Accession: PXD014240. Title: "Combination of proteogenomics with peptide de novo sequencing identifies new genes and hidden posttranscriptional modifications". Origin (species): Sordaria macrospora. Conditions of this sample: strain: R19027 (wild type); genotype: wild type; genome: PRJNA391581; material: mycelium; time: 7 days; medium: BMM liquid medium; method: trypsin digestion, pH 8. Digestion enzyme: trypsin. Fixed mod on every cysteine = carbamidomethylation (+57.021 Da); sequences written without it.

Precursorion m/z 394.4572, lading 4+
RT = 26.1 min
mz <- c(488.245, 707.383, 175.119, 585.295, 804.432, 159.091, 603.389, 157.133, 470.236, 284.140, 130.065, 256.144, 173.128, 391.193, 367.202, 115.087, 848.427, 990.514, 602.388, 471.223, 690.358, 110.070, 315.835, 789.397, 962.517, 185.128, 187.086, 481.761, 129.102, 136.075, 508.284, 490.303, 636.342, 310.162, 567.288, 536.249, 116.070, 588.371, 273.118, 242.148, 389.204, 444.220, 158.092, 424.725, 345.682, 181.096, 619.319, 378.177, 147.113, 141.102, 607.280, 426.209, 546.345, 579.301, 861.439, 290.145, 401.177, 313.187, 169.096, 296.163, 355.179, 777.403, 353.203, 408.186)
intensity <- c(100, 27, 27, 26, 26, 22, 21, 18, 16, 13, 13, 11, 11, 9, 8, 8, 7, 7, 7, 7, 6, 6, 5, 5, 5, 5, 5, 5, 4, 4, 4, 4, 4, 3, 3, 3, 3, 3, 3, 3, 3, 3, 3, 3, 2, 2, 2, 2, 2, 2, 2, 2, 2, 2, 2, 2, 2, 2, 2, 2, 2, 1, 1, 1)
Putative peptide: KEHLQAPWPPTDR [firm, 99%]
Modified residues: none | Molecular formula: C71H107N21O20 | Theoretical neutral mass: 1573.8001 Da | Share of listed intensity explained: 68% | Bond coverage: 9 of 12 | Organism: Sordaria macrospora | Observed mass: 1573.800 Da
Fragment ions: 110.070 immonium H | 141.102 int(AP-CO) | 158.092 y1-NH3 | 159.091 immonium W | 169.096 int(AP) | 175.119 y1 | 242.148 int(LQ) | 256.144 int(PW-CO) | 273.118 y2-NH3 | 284.140 int(PW) | 290.145 y2 | 310.162 b5-NH3++ | 313.187 int(LQA) | 345.682 b6-NH3++ | 378.177 b3-NH3 | 391.193 y3 | 426.209 y7-NH3++ | 470.236 y8++ | 471.223 y4-NH3 | 488.245 y4 | 508.284 b4 | 567.288 y5-H2O | 585.295 y5 | 619.319 b5-NH3 | 636.342 b5 | 690.358 b6-NH3 | 707.383 b6 | 804.432 b7 | 962.517 a8 | 990.514 b8